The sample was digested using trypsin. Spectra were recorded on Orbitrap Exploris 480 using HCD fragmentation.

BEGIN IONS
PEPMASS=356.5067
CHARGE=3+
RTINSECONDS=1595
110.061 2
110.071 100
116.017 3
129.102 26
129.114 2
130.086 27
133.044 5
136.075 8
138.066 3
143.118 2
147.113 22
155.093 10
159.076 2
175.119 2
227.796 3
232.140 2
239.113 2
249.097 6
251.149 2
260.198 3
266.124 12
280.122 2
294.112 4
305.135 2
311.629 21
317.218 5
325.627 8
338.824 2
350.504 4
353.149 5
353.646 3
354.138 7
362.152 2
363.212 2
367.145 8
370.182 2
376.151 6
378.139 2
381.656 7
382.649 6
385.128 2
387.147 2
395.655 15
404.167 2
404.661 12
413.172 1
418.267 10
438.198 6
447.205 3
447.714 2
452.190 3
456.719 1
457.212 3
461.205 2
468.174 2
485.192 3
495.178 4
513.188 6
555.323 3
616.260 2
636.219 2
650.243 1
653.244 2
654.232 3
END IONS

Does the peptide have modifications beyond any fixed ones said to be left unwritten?
Yes, modified as follows: carbamidomethylation on C4.

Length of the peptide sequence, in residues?
9 residues long.

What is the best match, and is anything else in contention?
HQSC(cam)HTGIK
Estimated probability: 99%

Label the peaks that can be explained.
y1 +K 147.113, y2 +I 260.198, y3 +G 317.218, y4 +T 418.267, y5 +H 555.323, b2 +HQ 266.124, b4 +SC(cam) 513.188, b5 +H 650.243, b5 2+ 325.627, b6 2+ +T 376.151, b7 2+ +G 404.661, b8 2+ +I 461.205, y1-H2O 129.102, y1-NH3 130.086, y8-H2O 2+ 456.719, y8-NH3 2+ 457.212, b2-NH3 249.097, b4-H2O 495.178, b6-H2O 2+ 367.145, b7-H2O 2+ 395.655, a4 485.192, precursor-H2O 3+ 350.504, int TG 159.076, int HT 239.113, int SC(cam)H 385.128, H immonium 110.071, C(cam) immonium 133.044

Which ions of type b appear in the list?
b2, b4, b5, b6, b7 and b8.